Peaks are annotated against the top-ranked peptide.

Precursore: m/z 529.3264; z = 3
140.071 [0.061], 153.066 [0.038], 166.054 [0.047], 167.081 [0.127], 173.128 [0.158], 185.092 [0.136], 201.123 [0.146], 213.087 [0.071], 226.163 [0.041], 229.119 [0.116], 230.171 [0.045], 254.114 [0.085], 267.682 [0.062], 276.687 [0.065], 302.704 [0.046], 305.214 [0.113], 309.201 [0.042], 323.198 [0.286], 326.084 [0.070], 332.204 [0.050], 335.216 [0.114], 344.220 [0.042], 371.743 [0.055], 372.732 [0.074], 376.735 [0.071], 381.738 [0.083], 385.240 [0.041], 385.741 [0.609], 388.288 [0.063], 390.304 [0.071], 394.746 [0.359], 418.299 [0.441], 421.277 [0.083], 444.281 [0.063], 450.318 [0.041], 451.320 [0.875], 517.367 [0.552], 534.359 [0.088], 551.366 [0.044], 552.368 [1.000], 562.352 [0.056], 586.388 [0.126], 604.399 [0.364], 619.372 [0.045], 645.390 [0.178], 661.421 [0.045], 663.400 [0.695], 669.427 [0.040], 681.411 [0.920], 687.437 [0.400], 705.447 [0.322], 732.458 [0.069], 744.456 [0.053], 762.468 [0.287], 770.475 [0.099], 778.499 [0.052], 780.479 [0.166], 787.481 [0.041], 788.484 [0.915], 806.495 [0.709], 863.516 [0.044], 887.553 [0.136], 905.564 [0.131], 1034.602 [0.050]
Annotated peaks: 451.320 is y1 +K[+304.2071], 226.163 is y1++, 552.368 is y2 +T, 276.687 is y2++, 681.411 is y3 +E, 780.479 is y4 +V, 418.299 is b1 +[+304.2071]-I, 517.367 is b2 +V, 604.399 is b3 +S, 705.447 is b4 +T, 806.495 is b5 +T, 905.564 is b6 +V, 1034.602 is b7 +E, 534.359 is y2-H2O, 267.682 is y2-H2O++, 663.400 is y3-H2O, 332.204 is y3-H2O++, 762.468 is y4-H2O, 381.738 is y4-H2O++, 863.516 is y5-H2O, 586.388 is b3-H2O, 687.437 is b4-H2O, 788.484 is b5-H2O, 887.553 is b6-H2O, 390.304 is a1, 778.499 is a5, 173.128 is internal TV-CO, 201.123 is internal TV, 229.119 is internal VE, 305.214 is intact tag
Proposed sequence: [+304.2071]-IVSTTVETK[+304.2071] (near certain)
Elemental formula: C58[13C]14H126N12[15N]4O22 | Monoisotopic mass: 1584.9584 Da | Explained intensity: 73% | Source protein: Rab GDP dissociation inhibitor beta (Gdi2, Q61598) | Organism: Mus musculus

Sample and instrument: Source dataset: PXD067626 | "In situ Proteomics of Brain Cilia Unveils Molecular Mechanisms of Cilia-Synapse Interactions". The sample comes from Mus musculus. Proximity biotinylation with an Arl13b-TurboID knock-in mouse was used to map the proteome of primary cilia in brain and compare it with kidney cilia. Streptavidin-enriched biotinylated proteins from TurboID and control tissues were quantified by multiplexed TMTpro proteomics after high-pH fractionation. Conditions of this sample: extract: streptavidin-enriched biotinylated proteins; fraction: fraction 7. For digestion, trypsin was used. Fragmentation by HCD.